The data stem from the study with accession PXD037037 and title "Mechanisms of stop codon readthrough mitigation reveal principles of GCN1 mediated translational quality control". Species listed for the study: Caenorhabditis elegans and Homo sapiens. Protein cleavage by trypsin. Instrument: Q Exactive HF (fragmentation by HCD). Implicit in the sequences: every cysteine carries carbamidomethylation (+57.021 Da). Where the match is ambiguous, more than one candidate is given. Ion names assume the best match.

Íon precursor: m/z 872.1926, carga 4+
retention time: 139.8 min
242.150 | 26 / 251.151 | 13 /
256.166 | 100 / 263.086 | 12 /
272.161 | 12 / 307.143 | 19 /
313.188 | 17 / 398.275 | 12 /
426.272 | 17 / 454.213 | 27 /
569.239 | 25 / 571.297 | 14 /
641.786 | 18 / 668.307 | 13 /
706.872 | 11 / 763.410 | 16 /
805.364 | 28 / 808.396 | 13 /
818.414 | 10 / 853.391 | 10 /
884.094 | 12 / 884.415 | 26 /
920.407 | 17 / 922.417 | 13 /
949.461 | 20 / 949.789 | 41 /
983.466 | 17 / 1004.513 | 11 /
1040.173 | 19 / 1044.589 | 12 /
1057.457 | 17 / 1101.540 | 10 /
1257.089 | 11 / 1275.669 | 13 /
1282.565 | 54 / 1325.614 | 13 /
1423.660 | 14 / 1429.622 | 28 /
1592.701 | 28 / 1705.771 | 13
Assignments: 307.143 = y2, 454.213 = y3, 569.239 = y4, 668.307 = y5, 805.364 = y6, 920.407 = y7, 1057.457 = y8, 1282.565 = y10, 641.786 = y10^2+, 1429.622 = y11, 1592.701 = y12, 1705.771 = y13, 853.391 = y13^2+, 1257.089 = y20^2+, 1325.614 = y21^2+, 884.094 = y21^3+, 1423.660 = y23^2+, 949.461 = y23^3+, 256.166 = b3, 426.272 = b5, 398.275 = a5, 242.150 = int(ALG), 251.151 = int(LH), 272.161 = int(GLT), 949.789 = y23^3+ isotope
Putative peptide: ALALGLTPVHNSQVELHLYFPQHDHVDFCK
Match confidence: secure, 99%
Mods: only the fixed ones
Calculated monoisotopic mass: 3484.7350 Da
Mass error: +1.8 ppm
Explained intensity: 73%
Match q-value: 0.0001
From protein: NADP-dependent oxidoreductase domain-containing protein (C07D8.6, P91020)
Protein positions: 163-192
Precursor neutral mass: 3484.741 Da